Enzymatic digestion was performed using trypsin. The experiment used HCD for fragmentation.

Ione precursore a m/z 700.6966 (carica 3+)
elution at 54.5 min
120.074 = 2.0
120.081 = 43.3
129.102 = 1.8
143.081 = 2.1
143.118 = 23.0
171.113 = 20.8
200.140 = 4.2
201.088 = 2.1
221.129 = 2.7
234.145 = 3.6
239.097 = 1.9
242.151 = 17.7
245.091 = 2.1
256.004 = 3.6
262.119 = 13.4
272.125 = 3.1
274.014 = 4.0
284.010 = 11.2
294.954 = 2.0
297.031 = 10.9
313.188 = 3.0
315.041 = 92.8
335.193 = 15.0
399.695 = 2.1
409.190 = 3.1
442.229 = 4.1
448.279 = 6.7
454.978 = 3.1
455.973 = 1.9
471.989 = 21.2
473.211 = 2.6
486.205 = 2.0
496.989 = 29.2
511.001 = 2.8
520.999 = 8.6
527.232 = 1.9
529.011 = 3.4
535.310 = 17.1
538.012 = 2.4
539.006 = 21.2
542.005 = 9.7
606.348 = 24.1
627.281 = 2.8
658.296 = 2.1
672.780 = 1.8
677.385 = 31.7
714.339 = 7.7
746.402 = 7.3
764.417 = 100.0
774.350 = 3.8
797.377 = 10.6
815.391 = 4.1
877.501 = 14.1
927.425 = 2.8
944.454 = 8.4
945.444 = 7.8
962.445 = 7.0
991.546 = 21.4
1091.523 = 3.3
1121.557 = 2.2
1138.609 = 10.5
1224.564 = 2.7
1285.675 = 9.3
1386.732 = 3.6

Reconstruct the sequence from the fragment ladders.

The precursor at m/z 700.6966, charge 3+, has a neutral mass of 2099.068 Da.

y series | from C-terminus | start H2O + H+ (19.018):
y2 234.145: +215.127 = maybe K + S; order not shown
y3 335.193: +101.048 = T
y4 448.279: +113.086 = L/I
y5 535.310: +87.031 = S
y6 606.348: +71.038 = A
y7 677.385: +71.037 = A
y8 764.417: +87.032 = S
y9 877.501: +113.084 = L/I
y10 991.546: +114.045 = N
y11 1138.609: +147.063 = F
y12 1285.675: +147.066 = F
y13 1386.732: +101.057 = T
Last y ion to whole peptide (MH+): 713.34 = a stretch that the mass alone does not identify

b ladder as read from the N-terminus, with a proton (1.007) as the base:
b2 171.113: +170.106 = maybe A + V, or G + L/I; order not shown
b3 242.151: +71.038 = A
b4 313.188: +71.037 = A
b5 442.229: +129.041 = E
b 714.339: +272.110 = a stretch that the mass alone does not identify
b 815.391: +101.052 = T

From these steps alone: {170.106}AAE{272.110}TFFNLSAASLT{215.127}. L = Leu or Ile.

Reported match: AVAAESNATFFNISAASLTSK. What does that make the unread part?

170.106 Da is AV, whose residues add up to 170.106.
272.110 Da is SNA, whose residues add up to 272.112.
215.127 Da is SK, whose residues add up to 215.127.
Its calculated mass is 2099.053 Da, and the precursor gives 2099.068.

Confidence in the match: high
Peak identities: 120.081 [imm(F)], 129.102 [y1-H2O], 143.081 [int AA], 143.118 [a2], 171.113 [b2], 201.088 [int AE], 234.145 [y2], 242.151 [b3], 262.119 [int FN], 272.125 [int AAE], 313.188 [b4], 335.193 [y3], 409.190 [int FFN], 442.229 [b5], 448.279 [y4], 535.310 [y5], 606.348 [y6], 677.385 [y7], 714.339 [b8], 746.402 [y8-H2O], 764.417 [y8], 797.377 [b9-H2O], 815.391 [b9], 877.501 [y9], 944.454 [b10-H2O], 991.546 [y10], 1091.523 [b11-H2O], 1138.609 [y11], 1285.675 [y12], 1386.732 [y13]